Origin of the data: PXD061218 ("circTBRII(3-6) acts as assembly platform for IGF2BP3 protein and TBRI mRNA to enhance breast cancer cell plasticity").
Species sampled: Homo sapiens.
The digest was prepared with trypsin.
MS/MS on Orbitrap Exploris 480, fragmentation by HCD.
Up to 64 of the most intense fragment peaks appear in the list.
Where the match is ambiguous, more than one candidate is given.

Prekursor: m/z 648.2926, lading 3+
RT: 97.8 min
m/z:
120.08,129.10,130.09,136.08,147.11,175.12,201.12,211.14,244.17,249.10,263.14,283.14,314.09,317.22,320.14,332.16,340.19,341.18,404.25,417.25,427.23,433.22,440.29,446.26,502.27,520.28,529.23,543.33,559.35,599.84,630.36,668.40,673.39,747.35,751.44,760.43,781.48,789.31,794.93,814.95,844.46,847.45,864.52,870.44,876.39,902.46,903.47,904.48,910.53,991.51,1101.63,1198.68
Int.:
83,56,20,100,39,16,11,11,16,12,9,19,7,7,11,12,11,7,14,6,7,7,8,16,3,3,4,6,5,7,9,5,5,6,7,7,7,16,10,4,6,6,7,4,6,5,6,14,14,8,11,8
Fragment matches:
129.10 → y1-H2O
130.09 → y1-NH3
136.08 → imm Y
147.11 → y1
446.26 → y4
559.35 → y5
673.39 → y6
760.43 → y7
789.31 → b6
847.45 → y8
904.48 → y9
991.51 → y10
Matches:
1. M(ox)PWGWDYSGSSNLGELK | near certain
PTMs: oxidation on M1
Calculated monoisotopic mass: 1941.8567 Da
Error: -0.4 ppm
Matched intensity: 41%
Bonds covered: 9 of 16
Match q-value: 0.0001
Order not shown by the fragments: M1-D6, G14-L16